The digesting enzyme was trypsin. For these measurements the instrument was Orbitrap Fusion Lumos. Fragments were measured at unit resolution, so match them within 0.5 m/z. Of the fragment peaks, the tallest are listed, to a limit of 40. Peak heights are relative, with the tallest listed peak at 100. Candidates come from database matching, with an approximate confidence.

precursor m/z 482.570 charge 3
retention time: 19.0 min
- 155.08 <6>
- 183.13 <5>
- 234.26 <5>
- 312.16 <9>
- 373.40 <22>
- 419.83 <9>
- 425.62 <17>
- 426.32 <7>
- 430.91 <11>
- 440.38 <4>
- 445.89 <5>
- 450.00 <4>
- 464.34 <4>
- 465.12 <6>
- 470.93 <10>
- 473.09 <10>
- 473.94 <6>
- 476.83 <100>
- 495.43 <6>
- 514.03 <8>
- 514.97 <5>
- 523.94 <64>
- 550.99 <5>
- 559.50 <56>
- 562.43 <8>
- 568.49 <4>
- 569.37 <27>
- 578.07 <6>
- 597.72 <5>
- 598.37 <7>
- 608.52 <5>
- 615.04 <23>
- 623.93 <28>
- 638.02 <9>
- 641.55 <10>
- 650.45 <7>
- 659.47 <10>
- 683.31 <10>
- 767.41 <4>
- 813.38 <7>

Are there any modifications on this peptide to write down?
No, none to report.

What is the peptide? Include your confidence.
1) QAEAGEDNRVAASK (secure, 99%)

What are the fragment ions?
476.83 precursor-18^3, 523.94 y10^2, 559.50 y11^2, 623.93 y12^2, 569.37 b6-17, 615.04 y12-18^2, 373.40 y7^2 or y11^3, 430.91 y8^2, 641.55 b13-18^2, 683.31 b7-18, 659.47 y13^2, 312.16 b3-17, 562.43 b11-18^2, 495.43 y9^2, 183.13 b2-17, 234.26 y2